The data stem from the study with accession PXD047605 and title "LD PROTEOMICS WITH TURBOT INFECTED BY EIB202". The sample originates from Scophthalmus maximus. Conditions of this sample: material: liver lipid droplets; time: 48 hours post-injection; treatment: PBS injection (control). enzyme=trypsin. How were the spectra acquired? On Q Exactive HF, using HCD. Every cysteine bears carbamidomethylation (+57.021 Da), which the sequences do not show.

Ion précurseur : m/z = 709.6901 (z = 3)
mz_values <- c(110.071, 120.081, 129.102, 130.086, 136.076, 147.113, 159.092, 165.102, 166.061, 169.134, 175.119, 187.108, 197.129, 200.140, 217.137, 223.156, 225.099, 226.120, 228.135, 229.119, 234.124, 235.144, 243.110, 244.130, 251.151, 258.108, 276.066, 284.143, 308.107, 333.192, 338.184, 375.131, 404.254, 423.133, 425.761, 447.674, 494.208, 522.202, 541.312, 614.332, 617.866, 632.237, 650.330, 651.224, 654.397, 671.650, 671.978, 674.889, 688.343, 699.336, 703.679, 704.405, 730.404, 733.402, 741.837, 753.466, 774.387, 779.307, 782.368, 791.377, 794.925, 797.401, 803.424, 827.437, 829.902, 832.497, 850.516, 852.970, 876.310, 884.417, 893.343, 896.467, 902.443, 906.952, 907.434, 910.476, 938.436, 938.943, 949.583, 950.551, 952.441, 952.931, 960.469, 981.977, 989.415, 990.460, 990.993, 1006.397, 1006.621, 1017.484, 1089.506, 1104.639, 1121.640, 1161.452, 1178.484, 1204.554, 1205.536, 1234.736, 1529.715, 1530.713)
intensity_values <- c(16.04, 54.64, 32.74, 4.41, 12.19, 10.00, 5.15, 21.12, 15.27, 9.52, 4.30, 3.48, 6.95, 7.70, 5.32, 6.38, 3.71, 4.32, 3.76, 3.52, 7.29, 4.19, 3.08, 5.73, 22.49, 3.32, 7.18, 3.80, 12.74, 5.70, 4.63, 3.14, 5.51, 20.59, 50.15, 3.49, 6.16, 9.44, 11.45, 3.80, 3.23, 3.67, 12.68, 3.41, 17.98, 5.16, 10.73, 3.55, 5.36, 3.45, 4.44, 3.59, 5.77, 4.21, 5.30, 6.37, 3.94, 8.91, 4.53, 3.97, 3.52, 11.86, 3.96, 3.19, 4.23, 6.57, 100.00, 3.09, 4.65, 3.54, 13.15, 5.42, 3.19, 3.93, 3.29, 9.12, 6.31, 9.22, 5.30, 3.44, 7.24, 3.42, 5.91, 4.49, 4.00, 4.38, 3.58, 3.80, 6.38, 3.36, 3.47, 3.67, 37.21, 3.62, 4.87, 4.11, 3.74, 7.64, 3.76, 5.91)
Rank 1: FCDVEQNLN[+0.9840]GVPVLHSGLK
Confidence: confident, 99%
Elemental formula: C93H147N25O30S
Monoisotopic mass: 2126.0466 Da
Precursor error: +0.9 ppm
Cleavages seen: 14 of 18
Stretches of unproven order: F1-C2, E5-Q6, S16-L18
Peaks accounted for: [(147.113, "y1"), (404.254, "y4"), (541.312, "y5"), (654.397, "y6"), (753.466, "y7"), (850.516, "y8"), (425.761, "y8++"), (949.583, "y9"), (1006.621, "y10"), (1121.640, "y11"), (1234.736, "y12"), (617.866, "y12++"), (674.889, "y13++"), (803.424, "y15++"), (852.970, "y16++"), (910.476, "y17++"), (308.107, "b2"), (423.133, "b3"), (522.202, "b4"), (779.307, "b6"), (893.343, "b7"), (1178.484, "b10"), (990.993, "b18++"), (129.102, "y1-H2O"), (130.086, "y1-NH3"), (832.497, "y8-H2O"), (730.404, "y14-NH3++"), (794.925, "y15-NH3++"), (876.310, "b7-NH3"), (989.415, "b8-NH3"), (1161.452, "b10-NH3"), (981.977, "b18-H2O++"), (494.208, "a4"), (703.679, "precursor-H2O+++"), (169.134, "int(VP-CO)"), (197.129, "int(VP)"), (200.140, "int(NL-CO)"), (223.156, "int(LH-CO)"), (225.099, "int(HS)"), (228.135, "int(NL)"), (229.119, "int(VE)"), (243.110, "int(QN)"), (251.151, "int(LH)"), (258.108, "int(EQ)"), (276.066, "int(CD)"), (338.184, "int(LHS)"), (110.071, "immonium H"), (120.081, "immonium F")]